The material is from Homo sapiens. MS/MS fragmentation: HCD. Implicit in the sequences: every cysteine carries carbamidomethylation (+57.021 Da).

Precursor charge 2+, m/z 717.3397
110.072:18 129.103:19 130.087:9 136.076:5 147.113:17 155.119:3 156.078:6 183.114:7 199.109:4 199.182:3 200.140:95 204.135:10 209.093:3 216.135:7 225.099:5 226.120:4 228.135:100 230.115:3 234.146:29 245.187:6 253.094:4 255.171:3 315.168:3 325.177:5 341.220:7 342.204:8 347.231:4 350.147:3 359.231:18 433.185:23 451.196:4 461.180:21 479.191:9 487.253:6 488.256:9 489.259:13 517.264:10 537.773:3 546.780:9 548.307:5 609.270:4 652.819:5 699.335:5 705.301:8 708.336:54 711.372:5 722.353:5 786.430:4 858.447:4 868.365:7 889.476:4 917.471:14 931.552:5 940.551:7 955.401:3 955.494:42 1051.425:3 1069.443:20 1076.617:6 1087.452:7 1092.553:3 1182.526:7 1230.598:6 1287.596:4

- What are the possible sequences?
  EPDHPFYSNISK
Probability: 99%

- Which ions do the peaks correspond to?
  147.113 y1; 234.146 y2; 347.231 y3; 548.307 y5; 711.372 y6; 858.447 y7; 955.494 y8; 1092.553 y9; 546.780 y9 2+; 652.819 y11 2+; 479.191 b4; 1087.452 b9; 129.103 y1-H2O; 130.087 y1-NH3; 216.135 y2-H2O; 537.773 y9-H2O 2+; 1287.596 y11-NH3; 209.093 b2-H2O; 461.180 b4-H2O; 705.301 b6-H2O; 868.365 b7-H2O; 955.401 b8-H2O; 1069.443 b9-H2O; 1182.526 b10-H2O; 199.109 a2; 451.196 a4; 708.336 precursor-H2O 2+; 200.140 internal-NI-CO; 225.099 internal-DH-CO; 228.135 internal-NI; 253.094 internal-DH; 315.168 internal-SNI; 350.147 internal-PDH; 609.270 internal-PFYSN; 722.353 internal-PFYSNI; 110.072 H immonium; 136.076 Y immonium

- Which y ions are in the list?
  y1, y2, y3, y5, y6, y7, y8, y9 and y11.

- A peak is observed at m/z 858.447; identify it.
  m/z 858.447 is due to y7, that is, the last 7 residues (FYSNISK), charge 1+.